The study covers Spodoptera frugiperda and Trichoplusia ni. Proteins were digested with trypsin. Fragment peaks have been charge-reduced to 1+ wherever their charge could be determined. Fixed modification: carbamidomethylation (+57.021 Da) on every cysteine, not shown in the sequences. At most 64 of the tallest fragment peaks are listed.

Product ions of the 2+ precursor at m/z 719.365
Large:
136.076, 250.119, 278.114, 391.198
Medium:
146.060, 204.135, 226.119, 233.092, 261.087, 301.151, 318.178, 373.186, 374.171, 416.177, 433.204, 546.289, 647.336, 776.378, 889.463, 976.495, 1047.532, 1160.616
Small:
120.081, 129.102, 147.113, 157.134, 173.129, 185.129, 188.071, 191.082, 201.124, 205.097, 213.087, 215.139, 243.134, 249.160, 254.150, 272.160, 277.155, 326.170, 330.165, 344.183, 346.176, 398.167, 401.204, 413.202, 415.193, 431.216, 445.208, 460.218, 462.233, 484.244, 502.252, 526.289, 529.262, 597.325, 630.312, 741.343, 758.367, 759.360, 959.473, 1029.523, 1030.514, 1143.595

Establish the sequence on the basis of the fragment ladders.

The precursor has m/z 719.365 and charge 2+, which gives a neutral mass of 1436.715 Da.

y-ion ladder, read starting at the C-terminus, from H2O plus a proton (19.018):
y1 147.113: +128.095 = K
y2 204.135: +57.022 = G
y3 318.178: +114.043 = N
y4 433.204: +115.026 = D
y5 546.289: +113.085 = L/I
y6 647.336: +101.047 = T
y7 776.378: +129.042 = E
y8 889.463: +113.085 = L/I
y9 976.495: +87.032 = S
y10 1047.532: +71.037 = A
y11 1160.616: +113.084 = L/I
From the final y ion to the full peptide (MH+): 277.11 = perhaps N + Y (order unknown)

b series, read from the N-terminus, beginning at a proton (1.007):
b2 278.114: +277.107 = perhaps N + Y (order unknown)
b3 391.198: +113.084 = L/I
b4 462.233: +71.035 = A

Reading, N- to C-terminus: <gap 277.107>LASLETLDNGK (unresolved stretches are given as masses). L stands for leucine or isoleucine, which have the same mass.

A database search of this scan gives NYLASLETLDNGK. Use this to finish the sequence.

277.107 Da is NY, whose residues add up to 277.106.
Its calculated mass is 1436.715 Da, and the precursor gives 1436.715.

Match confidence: secure
What each peak is: y1 (147.11) | y2 (204.14) | y3 (318.18) | y4 (433.20) | y5 (546.29) | y6 (647.34) | y7 (776.38) | y8 (889.46) | y9 (976.50) | y10 (1047.53) | y11 (1160.62) | b2 (278.11) | b3 (391.20) | b4 (462.23) | y1-H2O (129.10) | y3-NH3 (301.15) | y4-H2O (415.19) | y4-NH3 (416.18) | y5-NH3 (529.26) | y6-NH3 (630.31) | y7-H2O (758.37) | y7-NH3 (759.36) | y9-NH3 (959.47) | y10-H2O (1029.52) | y10-NH3 (1030.51) | y11-NH3 (1143.60) | b2-NH3 (261.09) | b3-H2O (373.19) | b3-NH3 (374.17) | b4-NH3 (445.21) | a2 (250.12) | int(LA-CO) (157.13) | int(SL-CO) (173.13) | int(LA) (185.13) | int(SL) (201.12) | int(TL) (215.14) | int(LE) (243.13) | int(YL-CO) (249.16) | int(LAS-H2O) (254.15) | int(LAS) (272.16) | int(YL) (277.16) | int(LET-H2O) (326.17) | int(SLE) (330.17) | int(LET) (344.18) | int(ASLE) (401.20) | int(SLET) (431.22) | immonium Y (136.08)